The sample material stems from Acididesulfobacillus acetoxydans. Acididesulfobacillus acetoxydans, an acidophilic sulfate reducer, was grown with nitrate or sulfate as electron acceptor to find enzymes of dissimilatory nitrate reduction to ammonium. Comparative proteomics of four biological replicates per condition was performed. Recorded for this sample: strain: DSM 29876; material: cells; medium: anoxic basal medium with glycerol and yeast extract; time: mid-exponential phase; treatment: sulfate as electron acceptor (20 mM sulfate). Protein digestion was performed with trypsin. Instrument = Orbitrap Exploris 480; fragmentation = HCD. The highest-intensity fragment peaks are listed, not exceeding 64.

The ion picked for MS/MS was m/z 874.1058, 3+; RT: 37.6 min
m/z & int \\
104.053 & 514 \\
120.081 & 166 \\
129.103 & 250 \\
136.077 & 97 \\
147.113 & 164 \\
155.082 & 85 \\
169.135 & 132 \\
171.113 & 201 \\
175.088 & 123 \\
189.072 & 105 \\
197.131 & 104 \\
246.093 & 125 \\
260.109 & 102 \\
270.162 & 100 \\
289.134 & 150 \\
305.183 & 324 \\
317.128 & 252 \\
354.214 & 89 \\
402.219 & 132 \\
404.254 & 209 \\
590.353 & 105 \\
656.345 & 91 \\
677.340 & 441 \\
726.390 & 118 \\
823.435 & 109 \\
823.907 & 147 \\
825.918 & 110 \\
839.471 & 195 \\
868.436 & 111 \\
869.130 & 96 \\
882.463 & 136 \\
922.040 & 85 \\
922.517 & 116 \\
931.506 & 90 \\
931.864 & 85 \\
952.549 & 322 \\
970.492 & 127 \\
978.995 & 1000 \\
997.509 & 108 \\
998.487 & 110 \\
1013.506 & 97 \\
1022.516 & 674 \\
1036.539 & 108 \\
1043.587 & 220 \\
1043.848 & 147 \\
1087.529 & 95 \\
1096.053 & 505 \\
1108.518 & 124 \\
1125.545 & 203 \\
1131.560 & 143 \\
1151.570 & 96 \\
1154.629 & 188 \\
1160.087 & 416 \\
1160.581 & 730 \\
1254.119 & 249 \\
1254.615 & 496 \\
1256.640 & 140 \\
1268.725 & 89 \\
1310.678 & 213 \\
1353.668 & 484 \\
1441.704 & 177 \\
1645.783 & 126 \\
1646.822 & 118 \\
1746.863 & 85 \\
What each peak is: y1 +K at 147.11, y3 +GT at 305.18, y4 +V at 404.25, y6 +SV at 590.35, y8 +YE at 882.46, y10 +QD at 1125.55, y12 +GK at 1310.68, y13 +M at 1441.70, y15 +GF at 1645.78, y16 +T at 1746.86, y18^2+ +PL at 979.00, y19^2+ +S at 1022.52, y20^2+ +F at 1096.05, y21^2+ +A at 1131.56, y22^2+ +G at 1160.09, y24^2+ +GM at 1254.12, b2 +IG at 171.11, y1-H2O at 129.10, y10-NH3 at 1108.52, y18-NH3^2+ at 970.49, y19-H2O^2+ at 1013.51, y20-NH3^2+ at 1087.53, y22-NH3^2+ at 1151.57, prec-NH3^3+ at 868.44, GM internal at 189.07, GMG internal at 246.09, MGA internal at 260.11, GMGA internal at 317.13, Imm-M at 104.05, Imm-F at 120.08, Imm-Y at 136.08, y22^2+ isotope at 1160.58, y24^2+ isotope at 1254.62
Call: IGMGAFSPLTGFMGKQDYESVVGTK [confident]
Formula: C117H182N28O36S2 | Cleavages seen: 17 of 24 | Source protein: Sulfate adenylyltransferase (sat, A0A8S0WL52) | Organism: Acididesulfobacillus acetoxydans | Cleavage: one end was not made by the enzyme | Order not fixed by the main ion series: P8-L9, G11-F12, G14-K15, Q16-D17, Y18-E19, S20-V21, G23-T24